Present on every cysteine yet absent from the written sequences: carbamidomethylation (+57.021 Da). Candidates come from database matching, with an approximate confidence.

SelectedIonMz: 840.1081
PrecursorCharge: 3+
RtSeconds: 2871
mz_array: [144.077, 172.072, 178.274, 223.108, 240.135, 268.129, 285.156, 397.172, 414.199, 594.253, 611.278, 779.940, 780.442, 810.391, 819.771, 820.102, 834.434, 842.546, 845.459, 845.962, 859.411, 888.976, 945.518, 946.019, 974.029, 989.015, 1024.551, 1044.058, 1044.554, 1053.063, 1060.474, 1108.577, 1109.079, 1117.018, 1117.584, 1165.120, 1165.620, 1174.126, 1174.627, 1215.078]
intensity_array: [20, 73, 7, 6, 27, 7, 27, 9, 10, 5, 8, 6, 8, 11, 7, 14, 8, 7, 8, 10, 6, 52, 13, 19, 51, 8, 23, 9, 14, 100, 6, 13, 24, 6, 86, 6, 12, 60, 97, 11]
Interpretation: [+43.0058]-QIEGTGISMSACREIALLRELK (prob. 0.40)
Measured neutral mass: 2517.302 Da
Fragment annotation: 842.546: y7, 779.940: y13(2+), 845.459: y14(2+), 888.976: y15(2+), 945.518: y16(2+), 974.029: y17(2+), 1024.551: y18(2+), 1053.063: y19(2+), 1117.584: y20(2+), 1174.126: y21(2+), 172.072: b1, 285.156: b2, 414.199: b3, 1044.058: y19-H2O(2+), 1044.554: y19-NH3(2+), 1108.577: y20-H2O(2+), 1109.079: y20-NH3(2+), 1165.120: y21-H2O(2+), 1165.620: y21-NH3(2+), 268.129: b2-NH3, 397.172: b3-NH3, 611.278: b6-H2O, 144.077: a1, 834.434: parent-NH3(3+), 780.442: y13(2+)+i, 845.962: y14(2+)+i, 946.019: y16(2+)+i, 1174.627: y21(2+)+i

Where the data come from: Species listed for the study: Homo sapiens and Mus musculus. Recorded for this sample: genotype: JMJD5 catalytically dead mutant. Cleavage enzyme: trypsin. Fragmentation: HCD; instrument: Orbitrap Fusion Lumos.